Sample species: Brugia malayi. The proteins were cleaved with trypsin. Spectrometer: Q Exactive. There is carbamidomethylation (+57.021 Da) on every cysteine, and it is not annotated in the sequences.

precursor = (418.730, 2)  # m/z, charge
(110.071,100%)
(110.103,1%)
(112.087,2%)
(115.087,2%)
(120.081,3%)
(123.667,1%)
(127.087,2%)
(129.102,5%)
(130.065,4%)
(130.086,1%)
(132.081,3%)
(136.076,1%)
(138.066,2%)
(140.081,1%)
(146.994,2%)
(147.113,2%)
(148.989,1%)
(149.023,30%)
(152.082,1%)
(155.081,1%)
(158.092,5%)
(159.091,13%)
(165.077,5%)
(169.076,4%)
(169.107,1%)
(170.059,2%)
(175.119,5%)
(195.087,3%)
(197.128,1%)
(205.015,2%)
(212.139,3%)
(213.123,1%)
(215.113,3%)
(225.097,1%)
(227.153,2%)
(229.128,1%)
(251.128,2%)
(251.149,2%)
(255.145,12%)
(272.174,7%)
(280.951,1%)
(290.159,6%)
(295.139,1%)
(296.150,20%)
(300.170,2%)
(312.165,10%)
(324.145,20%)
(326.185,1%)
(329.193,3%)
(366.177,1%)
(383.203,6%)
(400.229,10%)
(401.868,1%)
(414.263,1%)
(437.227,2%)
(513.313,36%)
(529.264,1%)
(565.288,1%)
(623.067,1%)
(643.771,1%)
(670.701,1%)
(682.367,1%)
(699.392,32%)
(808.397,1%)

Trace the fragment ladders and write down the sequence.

With m/z 418.730 and charge 2+, the precursor has a neutral mass of 835.445 Da.

y ladder, read from the C-terminal end, beginning with water plus a proton (19.018):
y1 175.119: +156.101 = R
y2 272.174: +97.055 = P
y3 329.193: +57.019 = G
y4 400.229: +71.036 = A
y5 513.313: +113.084 = L/I
y6 699.392: +186.079 = W
Final y -> MH+: 137.06 = H

In the b series, reading runs from the N-terminus and begins at a proton (1.007):
b2 324.145: +323.138 = tentatively H + W, order unknown
b3 437.227: +113.082 = L/I
b? 565.288: +128.061 = tentatively Q, or A + G, order unknown
From the final b ion to the whole peptide (MH+ minus water): 253.15 = tentatively P + R, order unknown

Match: HWIAGPR, calculated mass 835.445 Da. The mass differences alone cannot distinguish L from I.

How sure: high
Matched peaks: 110.071 H immonium, 513.313 y5, 699.392 y6, 296.150 a2, 324.145 b2, 159.091 W immonium, 255.145 y2-NH3, 312.165 y3-NH3, 400.229 y4, 272.174 y2, 383.203 y4-NH3, 175.119 y1, 158.092 y1-NH3, 329.193 y3, 112.087 R-NH3 immonium, 127.087 internal GP-CO, 300.170 internal WI, 437.227 b3, 155.081 internal GP, 682.367 y6-NH3, 565.288 b5